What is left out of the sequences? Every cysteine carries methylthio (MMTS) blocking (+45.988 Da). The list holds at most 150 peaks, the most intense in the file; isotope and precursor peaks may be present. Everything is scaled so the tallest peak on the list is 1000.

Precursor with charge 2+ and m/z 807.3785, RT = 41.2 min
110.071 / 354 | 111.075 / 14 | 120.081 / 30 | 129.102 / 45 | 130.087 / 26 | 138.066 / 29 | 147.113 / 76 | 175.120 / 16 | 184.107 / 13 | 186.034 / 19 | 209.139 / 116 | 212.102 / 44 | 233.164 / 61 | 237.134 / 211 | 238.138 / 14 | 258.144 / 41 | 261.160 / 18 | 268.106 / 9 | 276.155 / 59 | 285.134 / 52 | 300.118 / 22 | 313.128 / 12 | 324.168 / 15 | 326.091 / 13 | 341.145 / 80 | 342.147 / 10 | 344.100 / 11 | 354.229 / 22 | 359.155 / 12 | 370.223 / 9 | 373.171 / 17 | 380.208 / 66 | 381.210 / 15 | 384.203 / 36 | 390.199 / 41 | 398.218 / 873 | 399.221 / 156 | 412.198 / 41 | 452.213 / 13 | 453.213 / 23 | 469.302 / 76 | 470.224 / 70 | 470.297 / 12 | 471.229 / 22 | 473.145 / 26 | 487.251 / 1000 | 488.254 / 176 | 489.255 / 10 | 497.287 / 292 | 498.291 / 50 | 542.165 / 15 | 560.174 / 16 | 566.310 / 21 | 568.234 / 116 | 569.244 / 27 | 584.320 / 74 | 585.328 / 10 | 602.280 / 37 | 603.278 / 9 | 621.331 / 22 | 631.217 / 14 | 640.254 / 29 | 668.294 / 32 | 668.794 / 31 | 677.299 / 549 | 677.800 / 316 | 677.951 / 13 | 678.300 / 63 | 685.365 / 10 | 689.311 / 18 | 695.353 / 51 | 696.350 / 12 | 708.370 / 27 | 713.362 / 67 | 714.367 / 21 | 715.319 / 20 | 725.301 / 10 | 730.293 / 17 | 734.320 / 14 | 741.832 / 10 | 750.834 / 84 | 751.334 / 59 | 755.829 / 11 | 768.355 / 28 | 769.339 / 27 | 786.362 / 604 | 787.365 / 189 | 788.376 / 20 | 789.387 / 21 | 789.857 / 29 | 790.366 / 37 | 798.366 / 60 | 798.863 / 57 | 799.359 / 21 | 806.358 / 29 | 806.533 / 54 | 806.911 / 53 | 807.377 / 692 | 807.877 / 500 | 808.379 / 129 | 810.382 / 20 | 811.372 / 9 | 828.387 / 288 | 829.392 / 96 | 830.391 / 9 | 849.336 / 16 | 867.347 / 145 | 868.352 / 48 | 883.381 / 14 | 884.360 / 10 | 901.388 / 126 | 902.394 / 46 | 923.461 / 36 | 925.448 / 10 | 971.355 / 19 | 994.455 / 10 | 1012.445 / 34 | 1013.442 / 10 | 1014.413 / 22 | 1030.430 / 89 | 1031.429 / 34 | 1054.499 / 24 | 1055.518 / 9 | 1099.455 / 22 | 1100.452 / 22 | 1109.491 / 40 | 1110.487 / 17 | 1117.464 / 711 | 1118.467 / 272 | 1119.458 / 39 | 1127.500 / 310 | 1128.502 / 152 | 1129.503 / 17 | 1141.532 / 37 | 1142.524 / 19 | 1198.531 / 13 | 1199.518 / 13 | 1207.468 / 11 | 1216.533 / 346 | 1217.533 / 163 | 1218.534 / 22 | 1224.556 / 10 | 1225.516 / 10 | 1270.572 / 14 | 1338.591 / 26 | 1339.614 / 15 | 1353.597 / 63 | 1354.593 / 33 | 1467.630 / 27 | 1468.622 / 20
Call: LFHVSEDPSDPNEK
P(correct): 0.99
Runners-up: none
Formula: C70H104N18O26
Theoretical neutral mass: 1612.7369 Da
Species: Rattus norvegicus
Peak labels: 487.251 -> y4, 398.218 -> b3, 1117.464 -> y10, 807.377 -> precursor^2, 786.362 -> y7, 677.299 -> y12^2, 807.877 -> precursor^2 isotope, 110.071 -> immonium H, 1216.533 -> y11, 677.800 -> y12^2 isotope, 1127.500 -> b10, 497.287 -> b4, 828.387 -> b7, 1118.467 -> y10 isotope, 237.134 -> internal HV, 787.365 -> y7 isotope, 488.254 -> y4 isotope, 1217.533 -> y11 isotope, 399.221 -> b3 isotope, 1128.502 -> b10 isotope, 808.379 -> precursor^2 2nd isotope, 901.388 -> y8, 209.139 -> internal HV-CO, 829.392 -> b7 isotope, 1030.430 -> y9, 750.834 -> y13^2, 341.145 -> internal PNE, 147.113 -> y1, 584.320 -> b5, 470.224 -> y4-NH3, 713.362 -> b6, 380.208 -> b3-H2O, 678.300 -> y12^2 2nd isotope, 1353.597 -> y12, 233.164 -> a2, 798.366 -> precursor-H2O^2, 276.155 -> y2, 751.334 -> y13^2 isotope, 798.863 -> precursor-H2O^2 isotope, 285.134 -> internal FH, 695.353 -> b6-H2O, 498.291 -> b4 isotope, 902.394 -> y8 isotope, 129.102 -> y1-H2O, 212.102 -> internal PN, 258.144 -> y2-H2O, 390.199 -> y3, 1109.491 -> b10-H2O, 602.280 -> y5, 384.203 -> internal FHV, 1031.429 -> y9 isotope, 1354.593 -> y12 isotope, 668.294 -> y12-H2O^2, 668.794 -> y12-H2O^2 isotope, 120.081 -> immonium F, 640.254 -> internal PSDPNE, 768.355 -> y7-H2O, 1467.630 -> b13, 769.339 -> y7-NH3, 1338.591 -> b12, 130.087 -> y1-NH3, 300.118 -> internal DPS, 1100.452 -> y10-H2O isotope, 1218.534 -> y11 2nd isotope, 471.229 -> y4-NH3 isotope, 1099.455 -> y10-H2O, 566.310 -> b5-H2O, 714.367 -> b6 isotope, 799.359 -> precursor-H2O^2 2nd isotope, 810.382 -> b7-H2O, 1468.622 -> b13 isotope, 261.160 -> b2, 689.311 -> y6, 1129.503 -> b10 2nd isotope, 1110.487 -> b10-H2O isotope, 373.171 -> y3-NH3, 381.210 -> b3-H2O isotope, 324.168 -> internal HVS, 238.138 -> internal HV isotope, 734.320 -> b13^2, 111.075 -> immonium H isotope, 883.381 -> y8-H2O, 1198.531 -> y11-H2O, 184.107 -> internal PN-CO, 685.365 -> a6, 994.455 -> b9-H2O, 489.255 -> y4 2nd isotope, 741.832 -> y13-H2O^2, 585.328 -> b5 isotope, 342.147 -> internal PNE isotope, 1224.556 -> b11, 925.448 -> b8, 884.360 -> y8-NH3, 830.391 -> b7 2nd isotope, 370.223 -> a3, 603.278 -> y5 isotope

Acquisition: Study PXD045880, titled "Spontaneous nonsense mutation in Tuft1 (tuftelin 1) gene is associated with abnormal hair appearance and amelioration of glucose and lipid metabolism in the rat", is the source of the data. Sample from Rattus norvegicus. Liver powder solubilised in 1% SDS, reduced with TCEP, alkylated with MMTS, SP4 cleanup, Lys-C/trypsin digestion, C18 desalting; 50 cm C18 nanoLC, 120 min gradient, Orbitrap Exploris 480 DDA with FAIMS (-40/-60 V). Sample conditions: strain: BXH6 recombinant inbred; material: liver; genotype: Tuft1 nonsense mutant. The digest was prepared with trypsin. MS/MS on Orbitrap Exploris 480, fragmentation by HCD.